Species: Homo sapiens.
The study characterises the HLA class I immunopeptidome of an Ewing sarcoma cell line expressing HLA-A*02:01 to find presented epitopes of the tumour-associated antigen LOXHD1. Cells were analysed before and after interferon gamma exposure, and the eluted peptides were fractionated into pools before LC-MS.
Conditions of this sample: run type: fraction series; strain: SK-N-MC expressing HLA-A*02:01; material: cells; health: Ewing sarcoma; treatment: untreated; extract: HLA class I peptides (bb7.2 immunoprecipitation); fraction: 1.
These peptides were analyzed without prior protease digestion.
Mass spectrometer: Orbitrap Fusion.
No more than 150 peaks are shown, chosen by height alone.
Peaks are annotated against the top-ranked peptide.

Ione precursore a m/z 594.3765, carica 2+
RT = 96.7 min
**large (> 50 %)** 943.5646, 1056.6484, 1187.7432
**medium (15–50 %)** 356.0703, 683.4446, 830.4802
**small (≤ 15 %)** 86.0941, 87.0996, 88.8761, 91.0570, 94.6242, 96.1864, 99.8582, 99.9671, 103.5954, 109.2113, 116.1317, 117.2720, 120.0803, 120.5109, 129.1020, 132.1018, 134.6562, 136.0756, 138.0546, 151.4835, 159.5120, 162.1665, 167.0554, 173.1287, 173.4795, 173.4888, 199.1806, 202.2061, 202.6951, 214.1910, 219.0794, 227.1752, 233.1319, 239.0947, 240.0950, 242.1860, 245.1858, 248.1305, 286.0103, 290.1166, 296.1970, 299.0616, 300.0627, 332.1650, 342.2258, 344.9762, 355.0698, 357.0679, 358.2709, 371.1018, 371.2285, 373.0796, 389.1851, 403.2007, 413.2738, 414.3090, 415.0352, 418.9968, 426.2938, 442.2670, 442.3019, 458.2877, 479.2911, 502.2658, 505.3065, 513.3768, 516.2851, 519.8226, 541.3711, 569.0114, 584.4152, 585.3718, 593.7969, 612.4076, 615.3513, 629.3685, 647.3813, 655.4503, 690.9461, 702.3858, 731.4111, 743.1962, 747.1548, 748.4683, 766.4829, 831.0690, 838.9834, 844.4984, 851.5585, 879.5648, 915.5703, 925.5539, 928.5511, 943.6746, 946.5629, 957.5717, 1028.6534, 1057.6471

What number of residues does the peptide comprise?
Peptide length = 11 residues.

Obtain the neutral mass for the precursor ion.
Mass (neutral) 1186.738 Da, computed as (m/z − 1.00728) × 2.

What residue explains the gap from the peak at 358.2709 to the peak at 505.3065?
The spacing comes out at 147.0356. That corresponds to methionine (M) with oxidation, residue mass 147.0354.

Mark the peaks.
132.1018 y1, 245.1858 y2, 358.2709 y3, 505.3065 y4, 647.3813 y6, 946.5629 y9, 242.1860 b2, 442.3019 b4, 541.3711 b5, 612.4076 b6, 683.4446 b7, 342.2258 b7(2+), 830.4802 b8, 943.5646 b9, 1056.6484 b10, 227.1752 y2-H2O, 928.5511 y9-H2O, 766.4829 b8-CH4SO, 879.5648 b9-CH4SO, 925.5539 b9-H2O, 519.8226 b10-H2O(2+), 214.1910 a2, 414.3090 a4, 513.3768 a5, 584.4152 a6, 655.4503 a7, 915.5703 a9, 1028.6534 a10, 585.3718 precursor-H2O(2+), 1187.7432 precursor, 219.0794 int AM(+15.99), 290.1166 int AAM(+15.99), 332.1650 int AM(+15.99)L, 371.2285 int SLVA, 389.1851 int VAAM(+15.99), 403.2007 int AAM(+15.99)L, 413.2738 int LSLV, 1057.6471 b10+i

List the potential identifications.
KLSLVAAM(+15.99)LLL
Certainty: 99%

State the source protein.
Endoplasmic reticulum chaperone BiP (HSPA5, P11021), residues 2 to 12.

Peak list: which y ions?
y1, y2, y3, y4, y6 and y9.

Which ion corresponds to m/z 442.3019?
The ion observed at m/z 442.3019 is b4. It represents the first 4 residues (KLSL), charge 1+.